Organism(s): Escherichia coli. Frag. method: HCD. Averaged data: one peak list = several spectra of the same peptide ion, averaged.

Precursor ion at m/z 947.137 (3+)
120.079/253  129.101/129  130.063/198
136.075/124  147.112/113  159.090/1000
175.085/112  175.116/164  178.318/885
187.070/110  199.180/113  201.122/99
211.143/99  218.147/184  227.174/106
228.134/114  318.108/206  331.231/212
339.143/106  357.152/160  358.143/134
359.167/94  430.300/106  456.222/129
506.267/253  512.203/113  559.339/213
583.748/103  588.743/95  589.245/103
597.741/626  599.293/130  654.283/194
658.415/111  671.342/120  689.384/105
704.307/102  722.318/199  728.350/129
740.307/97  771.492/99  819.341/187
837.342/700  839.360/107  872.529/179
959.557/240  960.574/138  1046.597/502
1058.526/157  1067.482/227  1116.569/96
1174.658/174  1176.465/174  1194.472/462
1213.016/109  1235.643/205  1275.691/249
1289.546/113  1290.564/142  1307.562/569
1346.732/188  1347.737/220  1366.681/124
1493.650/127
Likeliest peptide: PGW(ox)VEHDPMEIWATQSSTLVEVLAK
Estimated probability: 0.95
Close rivals: P(ox)GWVEHDPMEIWATQSSTLVEVLAK (0.05)
Positional isomers that this scan does not fully resolve.
Mods: oxidation on W3; Intensity explained: 65%; Source protein: Glycerol kinase (glpK, P0A6F3); Location: 43-67
Explained peaks for the first candidate:
147.11 → y1
218.15 → y2
331.23 → y3
430.30 → y4
559.34 → y5
658.42 → y6
771.49 → y7
872.53 → y8
959.56 → y9
1046.60 → y10
1174.66 → y11
1275.69 → y12
1346.73 → y13
357.15 → b3
456.22 → b4
722.32 → b6
837.34 → b7
1194.47 → b10
597.74 → b10++
1307.56 → b11
654.28 → b11++
1493.65 → b12
129.10 → y1-H2O
201.12 → y2-NH3
339.14 → b3-H2O
704.31 → b6-H2O
819.34 → b7-H2O
1176.47 → b10-H2O
588.74 → b10-H2O++
1289.55 → b11-H2O
358.14 → int(PME)
359.17 → int(GW(ox)V)
159.09 → imm W
589.25 → b10-H2O++ isotope
960.57 → y9 isotope
1290.56 → b11-H2O isotope
1347.74 → y13 isotope